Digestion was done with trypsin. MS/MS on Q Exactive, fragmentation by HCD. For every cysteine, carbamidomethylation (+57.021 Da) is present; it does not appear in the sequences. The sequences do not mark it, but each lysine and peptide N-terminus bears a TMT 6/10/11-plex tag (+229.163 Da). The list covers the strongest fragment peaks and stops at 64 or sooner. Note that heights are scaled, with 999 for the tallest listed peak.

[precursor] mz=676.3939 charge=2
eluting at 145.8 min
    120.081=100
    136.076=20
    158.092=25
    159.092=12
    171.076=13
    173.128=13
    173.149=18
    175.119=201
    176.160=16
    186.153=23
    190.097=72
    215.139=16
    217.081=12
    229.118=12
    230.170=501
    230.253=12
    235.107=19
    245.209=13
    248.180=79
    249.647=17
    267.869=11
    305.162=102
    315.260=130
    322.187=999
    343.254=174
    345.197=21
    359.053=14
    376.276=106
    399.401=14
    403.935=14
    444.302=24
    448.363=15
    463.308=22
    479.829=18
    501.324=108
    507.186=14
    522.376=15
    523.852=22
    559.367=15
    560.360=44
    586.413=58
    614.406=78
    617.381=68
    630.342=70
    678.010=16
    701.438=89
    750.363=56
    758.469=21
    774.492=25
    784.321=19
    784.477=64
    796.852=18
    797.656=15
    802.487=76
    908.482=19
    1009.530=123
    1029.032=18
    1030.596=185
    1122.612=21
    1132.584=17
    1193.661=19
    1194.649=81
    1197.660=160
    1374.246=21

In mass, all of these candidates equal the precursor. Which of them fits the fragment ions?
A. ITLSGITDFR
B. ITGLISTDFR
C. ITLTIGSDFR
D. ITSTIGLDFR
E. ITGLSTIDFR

Pick E, ITGLSTIDFR. Count the b and y ions that match: 8 for A, 9 for B, 7 for C, 8 for D and 11 for E.

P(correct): 0.99
Annotated peaks:
120.081,immonium F
158.092,y1-NH3
175.119,y1
215.139,int TI
229.118,int ID
230.170,tag ion
305.162,y2-NH3
315.260,a1
322.187,y2
343.254,b1
444.302,b2
501.324,b3
586.413,a4
614.406,b4
701.438,b5
774.492,a6
784.477,b6-H2O
802.487,b6
908.482,y8
1009.530,y9
1030.596,b8